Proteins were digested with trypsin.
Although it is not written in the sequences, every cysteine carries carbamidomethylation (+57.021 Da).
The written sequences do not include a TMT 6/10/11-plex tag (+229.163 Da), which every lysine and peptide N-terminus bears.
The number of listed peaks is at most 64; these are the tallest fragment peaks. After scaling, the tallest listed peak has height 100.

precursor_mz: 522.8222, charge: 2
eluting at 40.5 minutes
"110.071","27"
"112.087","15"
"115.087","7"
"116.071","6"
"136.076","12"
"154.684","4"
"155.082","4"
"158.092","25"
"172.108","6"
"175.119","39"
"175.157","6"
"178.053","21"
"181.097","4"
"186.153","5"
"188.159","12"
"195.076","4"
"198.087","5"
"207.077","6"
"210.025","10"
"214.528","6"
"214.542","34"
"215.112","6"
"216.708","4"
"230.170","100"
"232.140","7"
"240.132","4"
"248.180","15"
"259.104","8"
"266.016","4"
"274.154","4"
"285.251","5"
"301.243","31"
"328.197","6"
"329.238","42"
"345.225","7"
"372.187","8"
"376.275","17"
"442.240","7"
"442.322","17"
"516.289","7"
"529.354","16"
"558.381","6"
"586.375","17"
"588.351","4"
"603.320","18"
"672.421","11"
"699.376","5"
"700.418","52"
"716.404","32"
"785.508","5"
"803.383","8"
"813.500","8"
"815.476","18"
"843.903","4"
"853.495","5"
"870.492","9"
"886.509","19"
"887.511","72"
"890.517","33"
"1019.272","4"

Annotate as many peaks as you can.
{"230.17": "intact tag", "700.42": "b5", "329.24": "b1", "175.12": "y1", "716.40": "y7", "301.24": "a1", "158.09": "y1-NH3", "603.32": "y6", "586.38": "b4", "442.32": "b2", "529.35": "b3", "112.09": "Imm-R-NH3", "672.42": "a5", "259.10": "int(SGN)", "372.19": "int(LSGN)", "813.50": "b6", "232.14": "y2", "516.29": "y5", "442.24": "y4-NH3", "345.23": "y3", "215.11": "y2-NH3", "558.38": "a4", "328.20": "y3-NH3", "699.38": "y7-NH3", "785.51": "a6", "853.50": "b7-NH3"}

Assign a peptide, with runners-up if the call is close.
1. VLSGNLGR - 0.99